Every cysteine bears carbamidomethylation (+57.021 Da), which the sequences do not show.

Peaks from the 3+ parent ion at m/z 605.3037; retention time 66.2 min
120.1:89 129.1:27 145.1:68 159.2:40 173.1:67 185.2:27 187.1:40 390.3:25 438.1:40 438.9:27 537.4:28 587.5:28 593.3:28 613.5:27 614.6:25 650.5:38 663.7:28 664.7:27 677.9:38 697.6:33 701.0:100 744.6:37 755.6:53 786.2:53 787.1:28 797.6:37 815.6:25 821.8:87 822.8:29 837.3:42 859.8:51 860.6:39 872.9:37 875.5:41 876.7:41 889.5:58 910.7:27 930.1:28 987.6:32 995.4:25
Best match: TAASEEGEELFLFSKR (near certain)
Calculated monoisotopic mass: 1812.8894 Da | Error: -0.1 ppm | Intensity explained: 36% | Cleavages seen: 9 of 15 | Protein match: Transmembrane protein (TGME49_281640, S8GEV9) | Species: Toxoplasma gondii | Measured neutral mass: 1812.889 Da | Residues whose order the peaks leave open: T1-A2, S4-E5, G7-E9, S14-R16
Fragment annotation: 120.1 -> Imm-F, 821.8 -> y14++, 145.1 -> a2, 173.1 -> b2, 786.2 -> y13++, 677.9 -> y11++, 650.5 -> y5, 797.6 -> y6, 537.4 -> y4, 910.7 -> y7, 613.5 -> y10++, 390.3 -> y3

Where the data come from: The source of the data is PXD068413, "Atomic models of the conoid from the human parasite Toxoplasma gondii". The sample originates from Toxoplasma gondii. Digested with trypsin. Instrument used: Orbitrap Eclipse. Fragment m/z values are accurate only to about 0.5.